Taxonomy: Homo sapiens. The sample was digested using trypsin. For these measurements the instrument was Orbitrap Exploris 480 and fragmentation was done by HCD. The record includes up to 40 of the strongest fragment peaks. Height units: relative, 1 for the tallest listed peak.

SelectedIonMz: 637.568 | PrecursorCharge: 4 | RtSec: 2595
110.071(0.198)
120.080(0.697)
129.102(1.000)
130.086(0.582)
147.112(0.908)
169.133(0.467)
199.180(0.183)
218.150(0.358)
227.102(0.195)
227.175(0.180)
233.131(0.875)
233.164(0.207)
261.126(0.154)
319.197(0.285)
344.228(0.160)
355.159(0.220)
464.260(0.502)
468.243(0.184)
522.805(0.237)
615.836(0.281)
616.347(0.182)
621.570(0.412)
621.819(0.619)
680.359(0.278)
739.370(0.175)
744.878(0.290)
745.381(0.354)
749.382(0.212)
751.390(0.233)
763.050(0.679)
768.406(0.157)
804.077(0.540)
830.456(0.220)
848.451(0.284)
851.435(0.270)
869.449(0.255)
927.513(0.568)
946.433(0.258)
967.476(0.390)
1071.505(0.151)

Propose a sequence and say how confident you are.
M[Oxidation]LAEREEALEEADELDRLVTAK
Match confidence: secure, 99%
Other contenders: none found

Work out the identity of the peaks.
129.102  y1-18
147.112  y1
233.131  a2
763.050  y20^3
621.819  parent-64^4 iso1
130.086  y1-17
621.570  parent-64^4
218.150  y2
745.381  y13^2 iso1
744.878  y13^2
319.197  y3
615.836  y11^2
680.359  y12^2
946.433  b8
522.805  y9^2
739.370  y19^3
344.228  y6^2
261.126  b2
Another precursor seems to contribute: FLLHQETLPEQLLAEK (3+), giving b6 768.406, y7 830.456, b7 869.449, y8 927.513